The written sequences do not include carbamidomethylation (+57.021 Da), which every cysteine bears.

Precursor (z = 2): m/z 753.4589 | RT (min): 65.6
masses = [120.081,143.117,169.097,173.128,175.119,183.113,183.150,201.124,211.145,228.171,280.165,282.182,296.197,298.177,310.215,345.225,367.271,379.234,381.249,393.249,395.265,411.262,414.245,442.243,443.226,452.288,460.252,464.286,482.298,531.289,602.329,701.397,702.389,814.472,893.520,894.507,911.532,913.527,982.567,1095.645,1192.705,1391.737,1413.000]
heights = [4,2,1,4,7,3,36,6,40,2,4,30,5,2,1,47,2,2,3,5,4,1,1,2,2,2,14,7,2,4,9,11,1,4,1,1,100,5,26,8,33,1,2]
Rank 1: LSLPLAPIVAAN[Deamidated]GIR (99%)
Molecular formula: C69H120N18O19; Precursor error: +3.7 ppm; Matched intensity: 93%; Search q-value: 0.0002; Stretches of unproven order: L1-S2, G13-I14
Fragment annotation: y9 (911.53), y3 (345.23), internal-LP (211.15), internal-LP-CO (183.15), y12 (1192.71), internal-PLA (282.18), y10 (982.57), y4 (460.25), y7 (701.40), y6 (602.33), y11 (1095.65), y1 (175.12), b2 (201.12), b4-H2O (393.25), b3-H2O (296.20), internal-LPLA (395.27), a2 (173.13), internal-SLP-H2O (280.17), y8 (814.47), y5 (531.29), internal-APIV (381.25), b2-H2O (183.11), internal-SLP (298.18), y4-H2O (442.24), y4-NH3 (443.23), internal-PIVAA (452.29), internal-PLAP (379.23), internal-PIV (310.22), b4 (411.26), internal-AP (169.10), y9-NH3 (894.51)

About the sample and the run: The proteins had been digested by trypsin. Instrument of acquisition: Q Exactive.